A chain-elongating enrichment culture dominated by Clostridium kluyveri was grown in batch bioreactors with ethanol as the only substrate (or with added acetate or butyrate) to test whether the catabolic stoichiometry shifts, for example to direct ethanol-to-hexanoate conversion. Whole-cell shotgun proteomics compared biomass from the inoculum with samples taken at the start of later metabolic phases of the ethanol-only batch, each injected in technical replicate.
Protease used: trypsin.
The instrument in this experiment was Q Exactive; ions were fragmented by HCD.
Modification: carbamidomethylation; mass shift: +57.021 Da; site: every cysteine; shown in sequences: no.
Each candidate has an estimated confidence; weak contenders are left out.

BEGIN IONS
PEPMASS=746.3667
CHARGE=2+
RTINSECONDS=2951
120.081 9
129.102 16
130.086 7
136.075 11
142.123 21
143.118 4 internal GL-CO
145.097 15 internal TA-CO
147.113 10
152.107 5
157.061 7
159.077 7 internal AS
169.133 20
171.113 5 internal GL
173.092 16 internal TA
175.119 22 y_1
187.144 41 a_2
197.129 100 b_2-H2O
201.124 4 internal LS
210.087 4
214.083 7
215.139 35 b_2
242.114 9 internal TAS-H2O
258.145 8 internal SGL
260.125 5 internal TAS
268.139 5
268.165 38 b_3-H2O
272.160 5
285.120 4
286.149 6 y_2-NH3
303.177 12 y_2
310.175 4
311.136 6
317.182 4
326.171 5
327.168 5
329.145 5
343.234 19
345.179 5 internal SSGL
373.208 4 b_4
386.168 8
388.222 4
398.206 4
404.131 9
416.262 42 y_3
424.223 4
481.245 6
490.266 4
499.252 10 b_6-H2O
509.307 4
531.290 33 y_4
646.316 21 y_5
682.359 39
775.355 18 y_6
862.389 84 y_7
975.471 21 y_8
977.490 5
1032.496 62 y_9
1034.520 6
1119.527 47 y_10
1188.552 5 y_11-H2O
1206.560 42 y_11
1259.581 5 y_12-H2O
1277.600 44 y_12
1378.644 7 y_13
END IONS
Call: ITASSGLSEDDIQR
P(correct): 99%
PTMs: none; Chemical formula: C60H102N18O26; Calculated monoisotopic mass: 1490.7213 Da; Intensity explained: 74%; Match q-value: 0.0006; Neutral mass: 1490.719 Da; Stretches of unproven order: none